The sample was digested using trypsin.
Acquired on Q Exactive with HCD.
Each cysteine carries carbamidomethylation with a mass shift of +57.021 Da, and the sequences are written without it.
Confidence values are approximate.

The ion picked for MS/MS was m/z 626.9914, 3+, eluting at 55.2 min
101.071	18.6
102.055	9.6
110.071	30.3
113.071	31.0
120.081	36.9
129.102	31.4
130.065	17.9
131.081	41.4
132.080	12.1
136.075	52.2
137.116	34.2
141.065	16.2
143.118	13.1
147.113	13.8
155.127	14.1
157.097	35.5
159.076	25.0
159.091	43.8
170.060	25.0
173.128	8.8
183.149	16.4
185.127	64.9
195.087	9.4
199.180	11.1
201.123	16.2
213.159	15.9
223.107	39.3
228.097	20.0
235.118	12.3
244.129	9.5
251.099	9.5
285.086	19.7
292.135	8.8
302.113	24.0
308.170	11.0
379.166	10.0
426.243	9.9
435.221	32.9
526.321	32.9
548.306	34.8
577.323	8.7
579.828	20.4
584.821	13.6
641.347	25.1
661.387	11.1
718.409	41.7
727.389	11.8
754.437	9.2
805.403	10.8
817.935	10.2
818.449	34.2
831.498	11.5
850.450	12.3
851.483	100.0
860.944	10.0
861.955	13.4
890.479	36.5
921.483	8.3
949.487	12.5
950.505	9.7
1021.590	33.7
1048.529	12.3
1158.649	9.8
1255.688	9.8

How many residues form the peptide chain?
Residues: 17.

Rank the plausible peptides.
GTSYQSPHGIPIDLLDR[Label:13C(6)15N(4)]
Reliability: 99%

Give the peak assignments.
101.071 is imm Q; 110.071 is imm H; 131.081 is a2; 136.075 is imm Y; 141.065 is b2-H2O; 159.076 is b2; 185.127 is y1; 228.097 is b3-H2O; 308.170 is int(HGI); 426.243 is y7++; 526.321 is y4; 579.828 is y10++; 641.347 is y5; 727.389 is y13-NH3++; 754.437 is y6; 851.483 is y7; 860.944 is y15++; 1021.590 is y9; 1158.649 is y10

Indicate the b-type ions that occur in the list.
b2.

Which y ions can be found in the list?
y1, y4, y5, y6, y7, y9, y10 and y15.

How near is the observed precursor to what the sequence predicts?
The error is +0.7 ppm relative to the theoretical m/z of 626.9910.